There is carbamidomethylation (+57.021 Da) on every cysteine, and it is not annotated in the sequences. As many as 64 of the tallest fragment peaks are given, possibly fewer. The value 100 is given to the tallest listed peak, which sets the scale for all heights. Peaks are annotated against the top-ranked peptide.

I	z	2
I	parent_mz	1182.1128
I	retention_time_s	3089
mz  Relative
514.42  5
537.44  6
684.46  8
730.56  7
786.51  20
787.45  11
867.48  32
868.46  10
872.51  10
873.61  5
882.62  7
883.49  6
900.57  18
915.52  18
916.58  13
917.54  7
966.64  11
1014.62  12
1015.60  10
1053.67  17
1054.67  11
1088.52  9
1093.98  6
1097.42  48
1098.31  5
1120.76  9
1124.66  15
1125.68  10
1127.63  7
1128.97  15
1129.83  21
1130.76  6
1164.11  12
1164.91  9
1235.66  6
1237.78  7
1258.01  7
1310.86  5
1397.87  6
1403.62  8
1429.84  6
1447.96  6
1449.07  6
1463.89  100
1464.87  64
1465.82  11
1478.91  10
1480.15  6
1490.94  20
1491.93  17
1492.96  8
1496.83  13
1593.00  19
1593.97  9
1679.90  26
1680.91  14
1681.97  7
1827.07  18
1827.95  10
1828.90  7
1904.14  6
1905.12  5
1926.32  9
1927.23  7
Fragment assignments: 867.48 [y8] | 966.64 [y9] | 1053.67 [y10] | 1124.66 [y11] | 1237.78 [y12] | 1463.89 [y14] | 1593.00 [y15] | 1679.90 [y16] | 1827.07 [y17] | 1097.42 [y21 2+] | 537.44 [b6] | 684.46 [b7] | 900.57 [b9] | 1310.86 [b13] | 1397.87 [b14] | 1496.83 [b15] | 882.62 [b9-H2O] | 1478.91 [b15-H2O] | 872.51 [a9] | 868.46 [y8 M+1] | 1054.67 [y10 M+1] | 1125.68 [y11 M+1] | 1464.87 [y14 M+1] | 1593.97 [y15 M+1] | 1680.91 [y16 M+1] | 1827.95 [y17 M+1]
Top candidate: GIPAVVFSEPELASVGYTEAQAK
Certainty: 99%
PTMs: none | Calculated mass: 2362.2056 Da | Error: +2.3 ppm | Matched intensity: 59% | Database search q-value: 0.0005 | Protein match: Dihydrolipoyl dehydrogenase (pdhD, P21880) | Organism: Bacillus subtilis | Precursor neutral mass: 2362.211 Da | Residues the ladder does not order: G1-I2, P3-V6, P10-E11, G16-K23

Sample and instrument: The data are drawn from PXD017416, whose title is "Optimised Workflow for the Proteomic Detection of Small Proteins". The biological material was derived from Bacillus subtilis subsp. subtilis str. 168. Sample conditions: strain: 168 trp+; material: cells (intracellular proteins); extract: Lys-C digest; method: LTQ Orbitrap Elite, CID. The fragments were produced by CID. Fragment m/z values are accurate only to about 0.5.